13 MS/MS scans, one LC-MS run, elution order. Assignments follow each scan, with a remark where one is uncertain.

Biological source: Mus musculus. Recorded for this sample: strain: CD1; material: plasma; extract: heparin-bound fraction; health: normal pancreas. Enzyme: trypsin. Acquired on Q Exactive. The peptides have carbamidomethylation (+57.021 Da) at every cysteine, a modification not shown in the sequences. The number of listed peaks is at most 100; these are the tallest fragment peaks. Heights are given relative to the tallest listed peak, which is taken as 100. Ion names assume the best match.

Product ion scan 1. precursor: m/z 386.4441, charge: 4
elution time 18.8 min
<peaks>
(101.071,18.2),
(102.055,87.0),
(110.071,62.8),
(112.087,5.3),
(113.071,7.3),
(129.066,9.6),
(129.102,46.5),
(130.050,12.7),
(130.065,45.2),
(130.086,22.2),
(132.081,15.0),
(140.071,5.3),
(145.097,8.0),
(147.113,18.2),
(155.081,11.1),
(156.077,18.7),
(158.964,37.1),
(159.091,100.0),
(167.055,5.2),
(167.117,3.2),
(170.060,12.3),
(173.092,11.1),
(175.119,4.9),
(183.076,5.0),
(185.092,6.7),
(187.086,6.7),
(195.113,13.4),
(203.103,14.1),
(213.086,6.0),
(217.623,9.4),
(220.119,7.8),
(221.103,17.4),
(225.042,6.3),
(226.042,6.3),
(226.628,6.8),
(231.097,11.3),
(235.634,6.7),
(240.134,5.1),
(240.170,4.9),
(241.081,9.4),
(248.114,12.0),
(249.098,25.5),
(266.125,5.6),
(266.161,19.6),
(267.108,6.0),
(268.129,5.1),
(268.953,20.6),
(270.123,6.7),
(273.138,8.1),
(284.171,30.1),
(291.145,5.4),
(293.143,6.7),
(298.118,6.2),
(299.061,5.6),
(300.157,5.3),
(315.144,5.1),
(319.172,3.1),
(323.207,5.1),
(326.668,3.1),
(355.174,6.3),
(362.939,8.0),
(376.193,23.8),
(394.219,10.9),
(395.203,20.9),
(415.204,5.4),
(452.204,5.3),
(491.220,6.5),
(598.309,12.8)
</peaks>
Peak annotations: nothing assigned
Match: none found

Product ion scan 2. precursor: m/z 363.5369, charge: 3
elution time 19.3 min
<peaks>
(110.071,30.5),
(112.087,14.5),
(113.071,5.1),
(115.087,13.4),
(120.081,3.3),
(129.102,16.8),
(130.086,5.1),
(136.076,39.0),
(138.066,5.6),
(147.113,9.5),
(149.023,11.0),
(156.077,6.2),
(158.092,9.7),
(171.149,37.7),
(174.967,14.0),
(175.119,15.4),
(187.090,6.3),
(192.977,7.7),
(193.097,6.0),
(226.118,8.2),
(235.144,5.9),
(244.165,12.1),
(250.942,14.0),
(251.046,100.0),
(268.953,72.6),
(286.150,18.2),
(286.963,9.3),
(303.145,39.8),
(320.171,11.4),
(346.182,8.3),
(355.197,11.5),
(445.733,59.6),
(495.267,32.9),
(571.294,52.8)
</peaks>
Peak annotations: 445.733 = y8^2+, 571.294 = y6, 136.076 = imm. Y, 171.149 = a2, 495.267 = y9^2+, 286.150 = y6^2+, 175.119 = y1, 112.087 = imm. R-NH3, 158.092 = y1-NH3, 346.182 = y4
Match: VVYRPQGGGR (high, 90%)
Share of listed intensity explained: 40%
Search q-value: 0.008

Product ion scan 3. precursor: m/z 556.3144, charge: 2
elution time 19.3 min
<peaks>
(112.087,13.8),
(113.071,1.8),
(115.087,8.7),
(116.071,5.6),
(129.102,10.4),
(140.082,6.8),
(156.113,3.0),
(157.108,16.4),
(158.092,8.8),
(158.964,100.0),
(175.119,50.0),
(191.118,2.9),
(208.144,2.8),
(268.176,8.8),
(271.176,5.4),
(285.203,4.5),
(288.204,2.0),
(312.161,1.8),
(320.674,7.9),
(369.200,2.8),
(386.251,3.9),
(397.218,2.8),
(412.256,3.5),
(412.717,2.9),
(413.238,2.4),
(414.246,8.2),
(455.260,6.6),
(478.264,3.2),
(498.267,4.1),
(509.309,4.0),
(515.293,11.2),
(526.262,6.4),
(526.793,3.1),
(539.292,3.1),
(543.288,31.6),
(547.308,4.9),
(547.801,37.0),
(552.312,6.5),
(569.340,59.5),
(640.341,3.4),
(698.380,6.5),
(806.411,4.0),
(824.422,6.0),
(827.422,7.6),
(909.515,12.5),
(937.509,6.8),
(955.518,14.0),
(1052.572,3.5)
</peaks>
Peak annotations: 569.340 = y5, 175.119 = y1, 547.801 = p-NH3^2+, 543.288 = b4, 157.108 = y1-H2O, 955.518 = y8, 112.087 = imm. R-NH3, 909.515 = a8, 515.293 = a4, 268.176 = b2-NH3, 158.092 = y1-NH3, 414.246 = b3, 320.674 = b5^2+, 827.422 = y7, 937.509 = b8, 455.260 = y4-NH3, 698.380 = y6, 552.312 = y5-NH3, 526.262 = b4-NH3, 824.422 = b7, 271.176 = y2-NH3, 547.308 = p-H2O^2+, 285.203 = b2, 806.411 = b7-H2O, 386.251 = a3, 640.341 = b5, 478.264 = y8^2+, 412.717 = b7^2+, 369.200 = b6^2+, 397.218 = b3-NH3, 288.204 = y2, 312.161 = b5-NH3^2+
Match: RKEEPPSLR (high, 90%)
Share of listed intensity explained: 69%

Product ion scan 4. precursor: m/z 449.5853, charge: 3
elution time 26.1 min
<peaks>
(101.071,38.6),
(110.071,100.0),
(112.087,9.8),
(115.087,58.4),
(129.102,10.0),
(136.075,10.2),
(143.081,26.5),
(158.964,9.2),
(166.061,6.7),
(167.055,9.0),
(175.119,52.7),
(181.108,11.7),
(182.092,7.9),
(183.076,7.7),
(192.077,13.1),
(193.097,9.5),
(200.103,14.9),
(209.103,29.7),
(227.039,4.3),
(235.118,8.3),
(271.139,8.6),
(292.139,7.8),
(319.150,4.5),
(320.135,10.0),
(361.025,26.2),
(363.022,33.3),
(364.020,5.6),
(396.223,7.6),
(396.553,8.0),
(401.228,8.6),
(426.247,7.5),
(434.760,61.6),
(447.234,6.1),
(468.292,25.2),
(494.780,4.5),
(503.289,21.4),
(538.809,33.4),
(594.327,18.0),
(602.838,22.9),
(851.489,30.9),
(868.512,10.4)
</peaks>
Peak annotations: nothing assigned
Match: unassigned

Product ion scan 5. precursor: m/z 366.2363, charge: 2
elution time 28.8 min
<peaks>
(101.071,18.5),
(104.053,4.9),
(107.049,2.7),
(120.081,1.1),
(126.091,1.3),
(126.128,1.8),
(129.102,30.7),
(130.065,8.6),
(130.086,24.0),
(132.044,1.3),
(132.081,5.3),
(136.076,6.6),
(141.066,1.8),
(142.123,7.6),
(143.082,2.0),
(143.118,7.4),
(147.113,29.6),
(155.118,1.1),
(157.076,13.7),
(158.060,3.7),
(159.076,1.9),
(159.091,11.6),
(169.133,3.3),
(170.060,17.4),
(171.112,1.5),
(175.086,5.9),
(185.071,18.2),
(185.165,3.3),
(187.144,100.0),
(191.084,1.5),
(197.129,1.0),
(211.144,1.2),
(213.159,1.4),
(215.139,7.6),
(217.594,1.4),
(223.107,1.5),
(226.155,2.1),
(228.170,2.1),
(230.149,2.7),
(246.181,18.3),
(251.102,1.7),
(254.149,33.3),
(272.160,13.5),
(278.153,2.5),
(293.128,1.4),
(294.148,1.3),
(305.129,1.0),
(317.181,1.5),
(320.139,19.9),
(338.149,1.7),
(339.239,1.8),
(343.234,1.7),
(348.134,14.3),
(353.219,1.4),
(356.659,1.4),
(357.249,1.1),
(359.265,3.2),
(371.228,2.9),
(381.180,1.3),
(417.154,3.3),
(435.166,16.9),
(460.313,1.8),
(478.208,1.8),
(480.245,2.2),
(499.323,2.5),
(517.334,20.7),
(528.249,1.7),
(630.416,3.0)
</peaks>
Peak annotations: 187.144 = a2, 254.149 = b3-H2O, 129.102 = y1-H2O, 147.113 = y1, 130.086 = y1-NH3, 517.334 = y5, 246.181 = y2, 272.160 = b3, 215.139 = b2, 143.118 = int(LG-CO), 185.165 = int(IV-CO), 359.265 = y3, 630.416 = y6, 371.228 = int(GTIV), 499.323 = y5-H2O, 228.170 = y2-H2O, 159.076 = int(GT), 460.313 = y4, 141.066 = int(GT-H2O), 171.112 = int(LG), 213.159 = int(IV), 197.129 = b2-H2O
Match: TLGTIVK (high, 90%)
Share of listed intensity explained: 58%
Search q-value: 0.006

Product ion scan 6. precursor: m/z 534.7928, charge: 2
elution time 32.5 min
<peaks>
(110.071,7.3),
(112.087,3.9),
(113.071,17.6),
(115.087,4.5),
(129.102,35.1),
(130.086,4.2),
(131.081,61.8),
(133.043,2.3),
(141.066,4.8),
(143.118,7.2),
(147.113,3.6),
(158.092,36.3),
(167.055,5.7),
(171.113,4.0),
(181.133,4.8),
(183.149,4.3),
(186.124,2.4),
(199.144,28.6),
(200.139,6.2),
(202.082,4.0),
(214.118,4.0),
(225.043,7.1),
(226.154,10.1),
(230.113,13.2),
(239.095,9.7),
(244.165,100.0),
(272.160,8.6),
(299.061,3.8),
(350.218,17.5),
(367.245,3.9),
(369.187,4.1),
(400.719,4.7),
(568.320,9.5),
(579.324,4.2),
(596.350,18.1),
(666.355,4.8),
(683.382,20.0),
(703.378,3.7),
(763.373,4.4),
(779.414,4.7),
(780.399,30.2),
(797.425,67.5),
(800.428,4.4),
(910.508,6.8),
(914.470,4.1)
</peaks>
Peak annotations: nothing assigned
Match: unidentified

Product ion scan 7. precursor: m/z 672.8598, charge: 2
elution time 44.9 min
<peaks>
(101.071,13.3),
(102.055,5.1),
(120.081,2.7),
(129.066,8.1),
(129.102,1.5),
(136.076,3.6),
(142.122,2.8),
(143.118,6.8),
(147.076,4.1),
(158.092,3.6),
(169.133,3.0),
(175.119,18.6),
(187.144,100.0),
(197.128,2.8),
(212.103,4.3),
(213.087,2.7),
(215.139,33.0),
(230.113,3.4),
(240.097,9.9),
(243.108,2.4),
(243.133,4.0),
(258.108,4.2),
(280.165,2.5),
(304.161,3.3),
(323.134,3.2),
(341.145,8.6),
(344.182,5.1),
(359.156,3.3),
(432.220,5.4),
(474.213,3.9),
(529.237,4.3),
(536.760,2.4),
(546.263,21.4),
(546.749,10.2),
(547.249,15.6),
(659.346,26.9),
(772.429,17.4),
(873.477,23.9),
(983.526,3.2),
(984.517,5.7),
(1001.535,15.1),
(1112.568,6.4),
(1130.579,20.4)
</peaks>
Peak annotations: nothing assigned
Match: no peptide assigned

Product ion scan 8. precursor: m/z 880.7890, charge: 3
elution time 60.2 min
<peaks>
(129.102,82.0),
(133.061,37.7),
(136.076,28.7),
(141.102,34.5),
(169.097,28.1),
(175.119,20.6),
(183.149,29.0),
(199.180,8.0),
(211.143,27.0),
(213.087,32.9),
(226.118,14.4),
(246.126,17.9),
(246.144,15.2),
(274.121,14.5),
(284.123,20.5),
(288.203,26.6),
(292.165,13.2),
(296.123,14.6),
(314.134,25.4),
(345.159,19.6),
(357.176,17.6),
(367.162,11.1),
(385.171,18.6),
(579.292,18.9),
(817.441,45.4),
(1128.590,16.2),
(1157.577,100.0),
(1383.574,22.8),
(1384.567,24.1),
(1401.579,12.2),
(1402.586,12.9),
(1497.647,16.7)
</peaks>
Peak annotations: 1157.577 = y10, 817.441 = y7, 141.102 = a2, 213.087 = int(PD), 183.149 = int(PL-CO), 136.076 = imm. Y, 169.097 = b2, 211.143 = int(PL), 288.203 = y2, 314.134 = int(PDT), 175.119 = y1, 284.123 = b3, 579.292 = y10^2+, 385.171 = b4, 357.176 = a4, 1128.590 = y20^2+, 296.123 = int(PDT-H2O), 226.118 = int(PQ), 292.165 = int(YK), 367.162 = b4-H2O
Match: APDTPLLQGIADYKPQDGETIELR (high, 90%)
Share of listed intensity explained: 66%
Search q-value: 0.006

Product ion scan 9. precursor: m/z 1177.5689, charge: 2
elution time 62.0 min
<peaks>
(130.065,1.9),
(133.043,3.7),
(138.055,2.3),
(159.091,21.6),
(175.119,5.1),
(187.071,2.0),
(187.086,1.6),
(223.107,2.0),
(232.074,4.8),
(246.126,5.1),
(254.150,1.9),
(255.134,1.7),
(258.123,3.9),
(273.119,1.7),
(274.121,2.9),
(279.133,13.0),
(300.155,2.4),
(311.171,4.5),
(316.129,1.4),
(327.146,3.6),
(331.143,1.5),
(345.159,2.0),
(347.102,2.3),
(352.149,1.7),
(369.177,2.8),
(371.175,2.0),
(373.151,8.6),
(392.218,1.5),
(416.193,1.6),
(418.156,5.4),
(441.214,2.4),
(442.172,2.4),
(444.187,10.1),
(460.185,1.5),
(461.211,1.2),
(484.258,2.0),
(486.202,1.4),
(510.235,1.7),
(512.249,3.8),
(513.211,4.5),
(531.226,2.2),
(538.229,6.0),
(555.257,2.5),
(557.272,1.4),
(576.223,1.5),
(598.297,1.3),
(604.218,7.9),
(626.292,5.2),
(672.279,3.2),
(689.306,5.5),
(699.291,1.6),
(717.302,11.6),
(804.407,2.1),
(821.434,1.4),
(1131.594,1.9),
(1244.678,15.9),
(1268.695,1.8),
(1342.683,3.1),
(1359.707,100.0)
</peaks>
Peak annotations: nothing assigned
Match: not identified

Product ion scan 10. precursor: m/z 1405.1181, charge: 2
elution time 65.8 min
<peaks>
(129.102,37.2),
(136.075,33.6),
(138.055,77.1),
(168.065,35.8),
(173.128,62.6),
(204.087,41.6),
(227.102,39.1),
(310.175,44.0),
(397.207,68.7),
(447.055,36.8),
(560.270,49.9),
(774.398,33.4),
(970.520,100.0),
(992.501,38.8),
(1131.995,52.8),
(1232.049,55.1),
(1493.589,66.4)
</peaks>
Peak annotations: nothing assigned
Match: unknown

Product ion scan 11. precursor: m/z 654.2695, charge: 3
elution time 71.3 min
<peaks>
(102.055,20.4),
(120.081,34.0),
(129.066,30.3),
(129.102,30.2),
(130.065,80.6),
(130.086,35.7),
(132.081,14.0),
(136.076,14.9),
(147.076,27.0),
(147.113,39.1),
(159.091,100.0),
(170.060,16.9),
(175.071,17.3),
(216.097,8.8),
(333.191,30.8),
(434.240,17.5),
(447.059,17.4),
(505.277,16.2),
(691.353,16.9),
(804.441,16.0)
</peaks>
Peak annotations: nothing assigned
Match: unassigned

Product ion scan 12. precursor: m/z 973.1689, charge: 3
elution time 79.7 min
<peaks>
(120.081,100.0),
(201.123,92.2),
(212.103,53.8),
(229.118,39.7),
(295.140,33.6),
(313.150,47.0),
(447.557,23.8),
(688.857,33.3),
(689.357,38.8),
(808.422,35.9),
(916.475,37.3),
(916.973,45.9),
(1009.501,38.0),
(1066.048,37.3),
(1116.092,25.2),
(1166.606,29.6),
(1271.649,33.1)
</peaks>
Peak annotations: 120.081 = imm. F, 201.123 = a2, 212.103 = int(PN), 313.150 = int(PNT), 916.973 = y16^2+ iso1, 229.118 = b2, 689.357 = y12^2+ iso1, 1009.501 = y18^2+, 1066.048 = y19^2+, 916.475 = y16^2+, 808.422 = y6, 295.140 = int(PNT-H2O), 688.857 = y12^2+, 1271.649 = y23^2+
Match: DIFPNTVLADLNIDSVVAPDAFVCRR (high, 90%)
Share of listed intensity explained: 89%
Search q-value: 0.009

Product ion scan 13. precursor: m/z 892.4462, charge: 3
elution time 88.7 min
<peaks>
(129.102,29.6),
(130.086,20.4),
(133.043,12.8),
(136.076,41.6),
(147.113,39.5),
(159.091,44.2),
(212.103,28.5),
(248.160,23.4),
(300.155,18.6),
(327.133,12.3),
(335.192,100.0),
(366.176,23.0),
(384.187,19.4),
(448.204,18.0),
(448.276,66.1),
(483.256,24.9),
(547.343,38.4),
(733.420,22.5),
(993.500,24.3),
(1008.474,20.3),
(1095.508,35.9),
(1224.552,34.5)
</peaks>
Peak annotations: 335.192 = y3, 448.276 = y4, 159.091 = imm. W, 136.076 = imm. Y, 147.113 = y1, 547.343 = y5, 1095.508 = y9, 1224.552 = y10, 129.102 = y1-H2O, 212.103 = b3-H2O, 483.256 = b6-H2O, 993.500 = b10-H2O, 248.160 = y2, 733.420 = y6, 130.086 = y1-NH3, 1008.474 = y8, 384.187 = b5-H2O, 300.155 = int(ALD), 133.043 = imm. C(cam), 327.133 = int(YY)
Match: AGTATVYYLALDVIESDCWVLSTK (high, 90%)
Share of listed intensity explained: 94%
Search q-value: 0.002